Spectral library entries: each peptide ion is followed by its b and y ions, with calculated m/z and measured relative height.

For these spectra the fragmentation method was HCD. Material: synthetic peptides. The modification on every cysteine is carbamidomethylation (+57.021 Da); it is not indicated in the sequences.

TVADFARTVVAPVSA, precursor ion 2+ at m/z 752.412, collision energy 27
	177.087 17 <y2>
	201.123 11 <b2>
	272.160 2 <b3>
	276.155 2 <y3>
	373.208 64 <y4>
	387.187 2 <b4>
	431.725 1 <b8²⁺>
	444.245 28 <y5>
	481.259 7 <b9²⁺>
	530.793 10 <b10²⁺>
	543.314 2 <y6>
	566.311 11 <b11²⁺>
	614.838 11 <b12²⁺>
	664.372 1 <b13²⁺>
	707.888 2 <b14²⁺>
	761.394 2 <b7>
	862.442 3 <b8>
	899.531 2 <y9>
	961.510 11 <b9>
	970.568 3 <y10>
	1060.579 42 <b10>
	1117.636 2 <y11>
	1131.616 100 <b11>
	1232.663 2 <y12>
	1303.700 7 <y13>
	1327.737 11 <b13>

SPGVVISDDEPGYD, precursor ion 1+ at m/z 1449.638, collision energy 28
	341.182 24 <b4>
	440.250 58 <b5>
	451.182 100 <y4>
	553.334 49 <b6>
	640.366 14 <b7>
	755.393 14 <b8>
	870.420 34 <b9>
	897.311 19 <y8>
	999.463 97 <b10>
	1010.395 8 <y9>
	1316.600 14 <b13>

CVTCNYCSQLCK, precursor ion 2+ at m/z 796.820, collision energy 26
	147.113 8 <y1>
	260.106 57 <b2>
	307.143 35 <y2>
	361.154 19 <b3>
	420.228 14 <y3>
	635.318 19 <y5>
	667.270 14 <y10²⁺>
	795.349 41 <y6>
	798.291 11 <b6>
	958.412 30 <y7>
	1072.455 30 <y8>
	1232.486 37 <y9>
	1333.533 100 <y10>